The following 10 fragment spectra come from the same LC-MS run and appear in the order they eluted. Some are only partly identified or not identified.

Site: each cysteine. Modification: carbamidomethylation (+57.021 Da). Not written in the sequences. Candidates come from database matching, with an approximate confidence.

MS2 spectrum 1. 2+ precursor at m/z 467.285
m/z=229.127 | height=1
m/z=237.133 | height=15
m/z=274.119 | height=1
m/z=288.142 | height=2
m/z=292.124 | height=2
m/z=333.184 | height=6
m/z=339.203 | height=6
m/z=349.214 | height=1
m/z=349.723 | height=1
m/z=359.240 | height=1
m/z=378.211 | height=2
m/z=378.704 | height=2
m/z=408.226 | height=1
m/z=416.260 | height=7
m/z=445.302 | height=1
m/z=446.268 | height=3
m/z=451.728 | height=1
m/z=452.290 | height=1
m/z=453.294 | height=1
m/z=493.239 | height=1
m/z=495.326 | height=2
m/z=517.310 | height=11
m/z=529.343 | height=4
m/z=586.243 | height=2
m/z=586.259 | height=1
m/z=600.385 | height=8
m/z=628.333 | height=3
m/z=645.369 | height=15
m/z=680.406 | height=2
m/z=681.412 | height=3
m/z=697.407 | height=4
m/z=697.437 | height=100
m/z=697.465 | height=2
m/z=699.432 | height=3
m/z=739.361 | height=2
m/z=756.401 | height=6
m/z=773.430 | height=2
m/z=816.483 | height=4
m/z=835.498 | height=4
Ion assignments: 229.127 (y2-NH3), 237.133 (b2), 339.203 (int PAIG), 359.240 (y3), 416.260 (y4), 452.290 (int PAIGI), 529.343 (y5), 600.385 (y6), 680.406 (y7-NH3), 697.437 (y7)
Interpretation: VHPAIGIAR
Assignment confidence: high, 99%
Modifications: none; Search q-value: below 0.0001

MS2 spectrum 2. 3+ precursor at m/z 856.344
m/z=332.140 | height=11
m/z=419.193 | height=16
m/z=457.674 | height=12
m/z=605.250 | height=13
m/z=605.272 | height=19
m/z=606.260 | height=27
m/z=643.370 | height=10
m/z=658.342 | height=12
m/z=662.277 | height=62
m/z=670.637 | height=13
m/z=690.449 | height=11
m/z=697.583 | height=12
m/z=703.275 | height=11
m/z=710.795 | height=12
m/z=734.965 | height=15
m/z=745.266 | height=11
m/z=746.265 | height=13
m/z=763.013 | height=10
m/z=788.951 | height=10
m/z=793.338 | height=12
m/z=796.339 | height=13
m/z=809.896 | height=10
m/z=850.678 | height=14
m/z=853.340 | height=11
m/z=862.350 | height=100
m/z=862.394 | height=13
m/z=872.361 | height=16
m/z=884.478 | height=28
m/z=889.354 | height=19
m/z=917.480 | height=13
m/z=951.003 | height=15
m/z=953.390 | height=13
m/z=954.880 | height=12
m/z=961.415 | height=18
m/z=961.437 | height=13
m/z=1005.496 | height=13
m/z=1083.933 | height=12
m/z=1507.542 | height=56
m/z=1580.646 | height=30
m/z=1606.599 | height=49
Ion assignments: 419.193 (y3), 457.674 (b8-H2O++), 605.250 (y5), 662.277 (y6), 745.266 (b13-H2O++), 850.678 (prec-NH3+++), 853.340 (b15++), 862.350 (y8), 953.390 (b17++), 961.415 (y9), 1083.933 (y20++), 1507.542 (b13), 1606.599 (b14)
Interpretation: DERDGETESEDEDVVAEGADEDR
Assignment confidence: fairly high, 90%
Modifications: none; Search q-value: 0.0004

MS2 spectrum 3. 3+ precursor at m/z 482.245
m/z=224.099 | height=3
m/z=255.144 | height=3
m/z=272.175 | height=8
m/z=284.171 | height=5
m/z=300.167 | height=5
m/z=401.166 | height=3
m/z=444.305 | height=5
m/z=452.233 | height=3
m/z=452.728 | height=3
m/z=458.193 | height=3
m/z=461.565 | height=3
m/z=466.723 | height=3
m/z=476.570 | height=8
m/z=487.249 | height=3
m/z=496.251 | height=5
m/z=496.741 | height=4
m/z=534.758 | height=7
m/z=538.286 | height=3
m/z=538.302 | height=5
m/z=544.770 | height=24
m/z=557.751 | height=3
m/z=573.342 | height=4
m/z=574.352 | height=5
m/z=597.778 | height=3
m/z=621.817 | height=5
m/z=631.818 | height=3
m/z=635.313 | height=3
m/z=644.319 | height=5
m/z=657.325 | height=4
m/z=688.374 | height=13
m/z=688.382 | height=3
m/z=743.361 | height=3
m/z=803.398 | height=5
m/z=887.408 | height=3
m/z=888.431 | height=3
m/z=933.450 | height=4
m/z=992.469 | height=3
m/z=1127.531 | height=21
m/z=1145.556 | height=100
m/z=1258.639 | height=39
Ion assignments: 272.175 (a2), 300.167 (b2), 401.166 (int PSTD), 444.305 (y3), 452.728 (y7++), 476.570 (prec-NH3+++), 544.770 (y9++), 573.342 (y4), 688.374 (y5), 803.398 (y6), 1145.556 (y10), 1258.639 (y11)
Interpretation: WIGPSTDDEIRR
Assignment confidence: high, 99%
Modifications: none; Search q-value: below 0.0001

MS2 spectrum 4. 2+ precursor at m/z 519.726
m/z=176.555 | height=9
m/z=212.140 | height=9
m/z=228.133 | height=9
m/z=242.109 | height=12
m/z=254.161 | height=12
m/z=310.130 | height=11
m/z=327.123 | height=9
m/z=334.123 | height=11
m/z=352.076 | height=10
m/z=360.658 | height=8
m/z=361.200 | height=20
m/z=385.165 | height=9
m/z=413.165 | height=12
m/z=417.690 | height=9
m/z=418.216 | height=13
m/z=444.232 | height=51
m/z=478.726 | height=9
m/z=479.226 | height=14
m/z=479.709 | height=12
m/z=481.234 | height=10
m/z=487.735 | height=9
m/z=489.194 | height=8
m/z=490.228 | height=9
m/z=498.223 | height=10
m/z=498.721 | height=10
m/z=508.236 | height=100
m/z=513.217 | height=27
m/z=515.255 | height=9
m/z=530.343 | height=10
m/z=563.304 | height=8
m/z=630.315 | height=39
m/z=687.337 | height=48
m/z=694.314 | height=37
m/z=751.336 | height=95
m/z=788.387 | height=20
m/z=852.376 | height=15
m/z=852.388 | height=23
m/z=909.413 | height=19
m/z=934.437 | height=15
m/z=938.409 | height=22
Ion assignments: 334.123 (int WM[Oxidation]), 361.200 (y2), 417.690 (y6-H2O++), 490.228 (y3-H2O), 508.236 (y3), 513.217 (b5-H2O), 630.315 (y4-CH4SO), 687.337 (y5-CH4SO), 694.314 (y4), 751.336 (y5), 788.387 (y6-CH4SO), 852.388 (y6), 909.413 (y7)
Interpretation: EGTGWM[Oxidation]WR
Assignment confidence: high, 99%
Modifications: oxidation on M6; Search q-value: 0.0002

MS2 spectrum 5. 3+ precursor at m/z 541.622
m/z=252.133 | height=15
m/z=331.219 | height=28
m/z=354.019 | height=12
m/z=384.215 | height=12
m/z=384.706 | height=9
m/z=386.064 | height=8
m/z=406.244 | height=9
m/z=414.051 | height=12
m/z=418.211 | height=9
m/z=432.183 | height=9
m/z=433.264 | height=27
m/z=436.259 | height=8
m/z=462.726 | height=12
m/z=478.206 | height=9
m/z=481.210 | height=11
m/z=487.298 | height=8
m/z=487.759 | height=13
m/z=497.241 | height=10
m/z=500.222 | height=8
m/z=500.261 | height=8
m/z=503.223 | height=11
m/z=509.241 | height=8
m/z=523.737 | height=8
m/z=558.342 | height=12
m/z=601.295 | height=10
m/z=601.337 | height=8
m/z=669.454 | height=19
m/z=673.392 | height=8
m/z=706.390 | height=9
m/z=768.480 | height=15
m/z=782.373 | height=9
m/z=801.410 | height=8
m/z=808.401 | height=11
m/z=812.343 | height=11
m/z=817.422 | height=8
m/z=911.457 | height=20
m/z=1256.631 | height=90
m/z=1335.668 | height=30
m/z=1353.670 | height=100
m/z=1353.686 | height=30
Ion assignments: 252.133 (int PPG), 331.219 (y2), 500.261 (y4-NH3), 1256.631 (y11), 1335.668 (y12-H2O), 1353.670 (y12)
Interpretation: GVLPPGELEVDADRR
Assignment confidence: low, 60%
Also possible: other [low, 40%]

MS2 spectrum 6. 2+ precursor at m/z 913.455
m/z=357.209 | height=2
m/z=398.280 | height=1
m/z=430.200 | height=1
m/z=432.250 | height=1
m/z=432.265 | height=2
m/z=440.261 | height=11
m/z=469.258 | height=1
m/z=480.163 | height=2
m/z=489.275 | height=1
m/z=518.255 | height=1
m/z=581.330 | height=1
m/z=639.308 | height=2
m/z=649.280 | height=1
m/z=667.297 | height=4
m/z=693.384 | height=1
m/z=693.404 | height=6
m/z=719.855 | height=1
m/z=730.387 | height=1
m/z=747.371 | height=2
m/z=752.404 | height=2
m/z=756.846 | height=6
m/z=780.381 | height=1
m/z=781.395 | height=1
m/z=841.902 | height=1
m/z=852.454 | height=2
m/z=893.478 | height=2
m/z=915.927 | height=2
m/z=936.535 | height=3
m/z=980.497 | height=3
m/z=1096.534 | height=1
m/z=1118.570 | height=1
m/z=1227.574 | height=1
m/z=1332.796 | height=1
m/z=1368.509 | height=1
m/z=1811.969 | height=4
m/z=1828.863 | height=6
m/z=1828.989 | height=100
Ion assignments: 357.209 (b4), 432.250 (y4), 489.275 (y5), 581.330 (b6-H2O), 730.387 (b7), 852.454 (y8), 1096.534 (y10), 1227.574 (y11)
Interpretation: GVTVLEMDETYVGGISR
Assignment confidence: fairly high, 90%
Modifications: none; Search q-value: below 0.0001

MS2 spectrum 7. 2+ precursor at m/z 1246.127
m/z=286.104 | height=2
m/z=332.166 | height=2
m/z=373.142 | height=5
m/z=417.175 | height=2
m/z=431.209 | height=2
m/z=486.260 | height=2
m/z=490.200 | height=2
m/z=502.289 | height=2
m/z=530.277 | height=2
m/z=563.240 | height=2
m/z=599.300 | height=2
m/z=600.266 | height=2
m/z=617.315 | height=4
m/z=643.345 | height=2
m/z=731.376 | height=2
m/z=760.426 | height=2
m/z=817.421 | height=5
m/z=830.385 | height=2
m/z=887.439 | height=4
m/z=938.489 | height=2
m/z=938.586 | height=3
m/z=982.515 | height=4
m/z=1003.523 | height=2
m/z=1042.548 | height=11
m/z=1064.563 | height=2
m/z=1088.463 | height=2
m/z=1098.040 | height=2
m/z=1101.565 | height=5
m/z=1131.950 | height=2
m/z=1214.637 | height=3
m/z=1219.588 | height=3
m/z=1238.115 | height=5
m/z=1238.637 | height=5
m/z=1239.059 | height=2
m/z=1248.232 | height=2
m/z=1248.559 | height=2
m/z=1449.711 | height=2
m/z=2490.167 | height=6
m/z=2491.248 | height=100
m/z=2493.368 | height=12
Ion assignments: 332.166 (b3), 760.426 (y7), 817.421 (b8), 1042.548 (y11), 1449.711 (b14), 2491.248 (prec)
Interpretation: MVTGELVSAIAM[Oxidation]TEPGAGSDLQGIK
Assignment confidence: low, 60%
Also possible: other [low, 40%]

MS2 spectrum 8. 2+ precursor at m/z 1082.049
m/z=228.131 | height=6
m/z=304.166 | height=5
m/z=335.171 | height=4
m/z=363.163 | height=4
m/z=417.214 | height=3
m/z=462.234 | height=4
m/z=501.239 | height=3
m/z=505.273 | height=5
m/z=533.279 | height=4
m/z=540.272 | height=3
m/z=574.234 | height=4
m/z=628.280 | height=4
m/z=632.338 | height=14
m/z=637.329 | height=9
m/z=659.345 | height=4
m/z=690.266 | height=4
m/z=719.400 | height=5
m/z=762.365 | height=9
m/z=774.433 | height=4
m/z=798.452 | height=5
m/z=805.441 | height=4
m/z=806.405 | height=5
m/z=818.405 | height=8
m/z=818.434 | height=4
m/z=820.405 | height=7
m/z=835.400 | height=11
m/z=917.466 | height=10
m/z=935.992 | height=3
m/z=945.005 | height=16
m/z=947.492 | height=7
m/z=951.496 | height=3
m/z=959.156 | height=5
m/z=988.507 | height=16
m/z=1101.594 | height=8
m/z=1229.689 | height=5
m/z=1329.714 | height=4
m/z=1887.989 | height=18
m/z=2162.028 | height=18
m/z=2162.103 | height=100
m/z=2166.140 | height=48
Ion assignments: 304.166 (y2), 335.171 (a4), 363.163 (b4), 462.234 (b5), 632.338 (y6), 818.405 (y8), 917.466 (y9), 947.492 (b10), 988.507 (y10), 1101.594 (y11), 1329.714 (y13)
Interpretation: AGAYVSDVALDIAVGEGASLER
Assignment confidence: fairly high, 90%
Modifications: none; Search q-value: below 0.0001

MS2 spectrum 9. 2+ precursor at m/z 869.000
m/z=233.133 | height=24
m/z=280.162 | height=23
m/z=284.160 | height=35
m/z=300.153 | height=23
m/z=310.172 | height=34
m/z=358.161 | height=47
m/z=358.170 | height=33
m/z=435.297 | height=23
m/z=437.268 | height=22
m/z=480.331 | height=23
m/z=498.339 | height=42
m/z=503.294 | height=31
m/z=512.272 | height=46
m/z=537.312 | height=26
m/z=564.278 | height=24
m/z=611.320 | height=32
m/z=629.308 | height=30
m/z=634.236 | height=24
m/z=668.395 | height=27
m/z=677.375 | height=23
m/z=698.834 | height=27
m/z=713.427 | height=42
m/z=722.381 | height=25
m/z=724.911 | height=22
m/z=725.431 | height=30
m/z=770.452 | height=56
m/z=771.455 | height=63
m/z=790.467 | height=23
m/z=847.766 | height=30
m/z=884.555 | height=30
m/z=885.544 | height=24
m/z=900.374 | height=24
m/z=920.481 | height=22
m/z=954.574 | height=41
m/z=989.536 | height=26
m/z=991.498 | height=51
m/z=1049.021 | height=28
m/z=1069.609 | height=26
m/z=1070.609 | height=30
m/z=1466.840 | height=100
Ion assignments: 284.160 (int PSV), 300.153 (int LDA), 480.331 (y4-H2O), 498.339 (y4), 512.272 (int PSVLD), 668.395 (b7), 713.427 (y6), 724.911 (y14-NH3++), 770.452 (y7), 954.574 (y9), 1069.609 (y10), 1070.609 (y10 isotope)
Interpretation: SALPSVLDAIGNTPLIR
Assignment confidence: fairly high, 90%
Modifications: none; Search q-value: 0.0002

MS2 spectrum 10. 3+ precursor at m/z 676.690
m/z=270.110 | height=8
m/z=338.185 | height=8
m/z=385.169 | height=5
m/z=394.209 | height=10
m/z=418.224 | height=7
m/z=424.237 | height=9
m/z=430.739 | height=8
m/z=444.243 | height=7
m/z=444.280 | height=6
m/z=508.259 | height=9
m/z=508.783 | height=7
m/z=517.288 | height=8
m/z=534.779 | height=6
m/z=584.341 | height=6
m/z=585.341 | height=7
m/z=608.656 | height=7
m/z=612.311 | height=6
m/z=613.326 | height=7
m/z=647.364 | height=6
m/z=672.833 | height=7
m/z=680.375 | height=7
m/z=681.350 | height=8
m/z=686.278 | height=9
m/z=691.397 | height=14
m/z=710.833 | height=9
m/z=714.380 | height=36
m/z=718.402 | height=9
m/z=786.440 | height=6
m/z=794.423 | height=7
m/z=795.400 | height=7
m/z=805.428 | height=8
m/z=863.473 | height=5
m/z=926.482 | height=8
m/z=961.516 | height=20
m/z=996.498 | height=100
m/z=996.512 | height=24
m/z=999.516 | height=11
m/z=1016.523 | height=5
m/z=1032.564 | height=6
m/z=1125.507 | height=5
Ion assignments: 394.209 (b8-H2O++), 418.224 (b4-H2O), 444.243 (b9-NH3++), 584.341 (y6), 612.311 (y13++), 691.397 (b7), 805.428 (b8), 961.516 (b10), 996.498 (y10), 1032.564 (b11)
Interpretation: QVHAALANVGAPDAEAAPTPK
Assignment confidence: fairly high, 90%
Modifications: none; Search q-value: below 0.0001

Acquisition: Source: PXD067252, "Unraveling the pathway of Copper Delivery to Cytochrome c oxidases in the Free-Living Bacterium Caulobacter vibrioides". Sample origin: Caulobacter vibrioides NA1000. Experimental condition: strain: NA1000; material: whole cells. Digest: trypsin. Instrument for these spectra: timsTOF Pro.